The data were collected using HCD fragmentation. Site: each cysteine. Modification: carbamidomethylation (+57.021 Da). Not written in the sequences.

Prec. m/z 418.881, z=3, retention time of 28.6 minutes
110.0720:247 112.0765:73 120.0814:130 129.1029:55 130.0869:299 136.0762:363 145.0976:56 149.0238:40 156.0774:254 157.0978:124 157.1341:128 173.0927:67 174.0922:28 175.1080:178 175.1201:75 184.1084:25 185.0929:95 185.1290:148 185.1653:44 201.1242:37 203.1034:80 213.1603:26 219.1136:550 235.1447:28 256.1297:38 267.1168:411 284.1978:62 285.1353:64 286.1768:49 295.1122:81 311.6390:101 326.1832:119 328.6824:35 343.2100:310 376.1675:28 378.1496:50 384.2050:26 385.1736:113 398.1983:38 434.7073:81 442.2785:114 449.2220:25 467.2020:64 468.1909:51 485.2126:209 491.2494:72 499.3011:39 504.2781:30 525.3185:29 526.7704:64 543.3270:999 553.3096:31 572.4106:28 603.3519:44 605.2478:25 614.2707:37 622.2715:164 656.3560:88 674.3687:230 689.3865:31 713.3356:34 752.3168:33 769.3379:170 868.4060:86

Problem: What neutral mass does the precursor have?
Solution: A neutral mass of 1253.621 Da follows from (m/z − 1.00728) × 3.

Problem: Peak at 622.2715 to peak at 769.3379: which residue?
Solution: The observed gap, 147.0664, agrees with the residue mass of phenylalanine (F), 147.0684.

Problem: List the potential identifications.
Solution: TTALVFHSNQH
Conf.: 99%

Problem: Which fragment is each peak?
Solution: 110.0720 Imm-H, 120.0814 Imm-F, 156.0774 y1, 175.1080 a2, 185.0929 b2-H2O, 203.1034 b2, 256.1297 b3-H2O, 284.1978 ALV internal, 286.1768 TAL internal, 311.6390 y5++, 376.1675 y6-H2O++, 384.2050 VFH internal, 385.1736 y6++, 434.7073 y7++, 467.2020 y4-H2O, 468.1909 y4-NH3, 485.2126 y4, 491.2494 y8++, 526.7704 y9++, 605.2478 y5-NH3, 622.2715 y5, 752.3168 y6-NH3, 769.3379 y6, 868.4060 y7
Apparently also in the isolation window: YMTVPAR (2+), giving 175.1201 y1, 295.1122 b2, 343.2100 y3, 442.2785 y4, 543.3270 y5, 674.3687 y6